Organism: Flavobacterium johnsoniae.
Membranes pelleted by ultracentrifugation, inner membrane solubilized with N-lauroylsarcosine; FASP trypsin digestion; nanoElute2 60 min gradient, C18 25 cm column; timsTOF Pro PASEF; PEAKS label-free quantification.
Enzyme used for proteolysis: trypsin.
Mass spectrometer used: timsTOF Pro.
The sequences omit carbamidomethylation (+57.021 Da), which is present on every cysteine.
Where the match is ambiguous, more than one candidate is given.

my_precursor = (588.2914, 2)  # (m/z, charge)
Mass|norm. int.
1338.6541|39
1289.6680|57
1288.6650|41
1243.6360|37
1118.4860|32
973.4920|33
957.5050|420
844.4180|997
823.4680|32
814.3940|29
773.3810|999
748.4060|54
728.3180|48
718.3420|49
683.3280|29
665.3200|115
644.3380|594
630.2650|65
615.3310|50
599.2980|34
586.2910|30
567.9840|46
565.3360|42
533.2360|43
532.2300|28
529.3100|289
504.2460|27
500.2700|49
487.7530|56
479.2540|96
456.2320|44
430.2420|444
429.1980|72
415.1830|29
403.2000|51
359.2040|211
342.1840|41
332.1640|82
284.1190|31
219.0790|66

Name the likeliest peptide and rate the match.
SMLAEDVAPSR - high

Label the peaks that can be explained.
[(219.0790, "b2"), (332.1640, "b3"), (359.2040, "y3"), (403.2000, "b4"), (415.1830, "int. AEDV"), (429.1980, "int. LAED"), (430.2420, "y4"), (479.2540, "y9(2+)"), (529.3100, "y5"), (644.3380, "y6"), (773.3810, "y7"), (844.4180, "y8"), (957.5050, "y9")]

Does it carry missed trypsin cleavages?
Missed sites: 0.

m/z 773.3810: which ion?
m/z 773.3810, ion y7, the last 7 residues (EDVAPSR), charge 1+.